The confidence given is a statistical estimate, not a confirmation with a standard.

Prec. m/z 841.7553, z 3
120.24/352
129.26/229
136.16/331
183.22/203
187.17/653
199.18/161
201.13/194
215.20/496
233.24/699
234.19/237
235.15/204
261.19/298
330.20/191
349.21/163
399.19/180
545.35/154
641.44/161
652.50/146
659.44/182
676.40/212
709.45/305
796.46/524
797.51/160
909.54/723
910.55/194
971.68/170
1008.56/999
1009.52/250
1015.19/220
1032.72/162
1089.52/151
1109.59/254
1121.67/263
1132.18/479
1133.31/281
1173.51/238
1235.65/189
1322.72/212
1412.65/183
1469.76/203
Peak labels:
y_9 1109.59
y_12 1412.65
y_17 2+ 971.68
y_18 2+ 1015.19
y_20 2+ 1132.18
b_2 261.19
y_1-H2O 129.26
b_3-H2O 330.20
a_2 233.24
a_6 641.44
imm. F 120.24
Possible sequences:
* FLSFSSLESLSSELEQTKEFSK [0.90]
Molecular formula: C113H175N25O40
Calculated monoisotopic mass: 2522.2428 Da
Error: +0.5 ppm
Matched intensity: 28%
Species: Mus musculus
Observed mass: 2522.244 Da
Order taken from the database: F1-L2, S3-F4, S6-L10, S11-E13, L14-K22

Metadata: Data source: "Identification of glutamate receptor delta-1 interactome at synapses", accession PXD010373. The sample originates from Mus musculus. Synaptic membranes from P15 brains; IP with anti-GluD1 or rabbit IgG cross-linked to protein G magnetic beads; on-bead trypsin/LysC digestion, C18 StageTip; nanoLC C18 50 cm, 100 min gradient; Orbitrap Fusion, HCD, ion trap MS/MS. The sample: strain: Swiss; material: brain synaptic membrane fraction; time: postnatal day 15; extract: immunoprecipitation, on-bead tryptic digest. Digestion: trypsin. The instrument in this experiment was Orbitrap Fusion Lumos; ions were fragmented by HCD. The fragment scans are low resolution (about ±0.5 m/z).